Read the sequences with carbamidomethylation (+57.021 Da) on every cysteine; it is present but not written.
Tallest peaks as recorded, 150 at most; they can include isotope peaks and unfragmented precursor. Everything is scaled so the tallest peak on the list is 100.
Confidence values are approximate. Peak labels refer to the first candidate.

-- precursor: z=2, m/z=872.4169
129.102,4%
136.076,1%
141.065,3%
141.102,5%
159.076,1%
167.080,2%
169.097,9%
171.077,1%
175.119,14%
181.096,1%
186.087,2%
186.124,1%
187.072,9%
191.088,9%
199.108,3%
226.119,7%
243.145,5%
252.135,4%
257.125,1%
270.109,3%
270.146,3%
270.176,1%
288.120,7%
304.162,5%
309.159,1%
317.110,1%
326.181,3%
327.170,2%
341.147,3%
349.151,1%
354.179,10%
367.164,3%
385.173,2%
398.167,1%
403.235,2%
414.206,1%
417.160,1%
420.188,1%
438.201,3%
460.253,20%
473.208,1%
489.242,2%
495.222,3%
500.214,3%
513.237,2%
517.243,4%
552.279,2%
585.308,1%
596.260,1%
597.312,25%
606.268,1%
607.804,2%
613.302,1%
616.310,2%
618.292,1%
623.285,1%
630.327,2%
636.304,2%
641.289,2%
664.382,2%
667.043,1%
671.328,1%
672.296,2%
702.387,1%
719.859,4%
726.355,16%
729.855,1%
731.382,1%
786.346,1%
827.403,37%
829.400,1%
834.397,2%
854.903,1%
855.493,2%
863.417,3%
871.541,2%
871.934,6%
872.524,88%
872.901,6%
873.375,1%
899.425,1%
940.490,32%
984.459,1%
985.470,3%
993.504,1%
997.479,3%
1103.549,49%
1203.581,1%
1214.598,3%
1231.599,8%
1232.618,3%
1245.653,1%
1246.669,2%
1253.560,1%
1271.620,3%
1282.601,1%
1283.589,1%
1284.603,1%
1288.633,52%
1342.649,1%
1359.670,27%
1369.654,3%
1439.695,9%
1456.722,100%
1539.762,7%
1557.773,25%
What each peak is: 136.08 is imm Y; 141.10 is int. PA-28; 159.08 is a2; 169.10 is int. PA; 175.12 is y1; 181.10 is int. TP-18; 186.09 is int. GQ; 187.07 is b2; 199.11 is int. TP; 226.12 is int. PAG; 252.14 is int. TPA-18; 257.13 is int. AGQ; 270.11 is b3-18; 270.15 is int. TPA; 288.12 is b3; 304.16 is y2; 327.17 is int. TPAG; 349.15 is int. GQY; 354.18 is int. PAGQ; 367.16 is b4-18; 385.17 is b4; 403.24 is y3; 420.19 is int. AGQY; 438.20 is b5-18; 460.25 is y4; 495.22 is b6-18; 517.24 is int. PAGQY; 552.28 is y9^2; 597.31 is y5; 616.31 is y10^2; 623.29 is b7-18; 630.33 is int. PAGQYL; 636.30 is y11-17^2; 641.29 is b7; 671.33 is y12-18^2; 719.86 is y13-18^2; 726.36 is y6; 786.35 is b8-18; 827.40 is y7; 863.42 is prec-18^2; 899.43 is b9-18; 940.49 is y8; 1103.55 is y9; 1231.60 is y10; 1288.63 is y11; 1342.65 is y12-17; 1359.67 is y12; 1439.70 is y13-17; 1456.72 is y13; 1539.76 is y14-18; 1557.77 is y14
Sequence: ADTPAGQYLTEHGVER [0.99]
Modified residues: none; Molecular formula: C74H114N22O27; Precursor error: -1.8 ppm; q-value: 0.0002; Protein match: Aconitate hydratase (acnA, A0ABY3YWV9); Organism: Streptomyces rimosus

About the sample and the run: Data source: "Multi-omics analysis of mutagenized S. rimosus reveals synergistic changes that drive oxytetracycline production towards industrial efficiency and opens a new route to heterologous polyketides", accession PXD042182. organism=Streptomyces rimosus subsp. rimosus. Sample details: material: cells. Digestion was done with trypsin. Acquisition instrument: Q Exactive HF. Peaks come from MaxQuant's processed lists, in which most multiply charged fragments are given as 1+.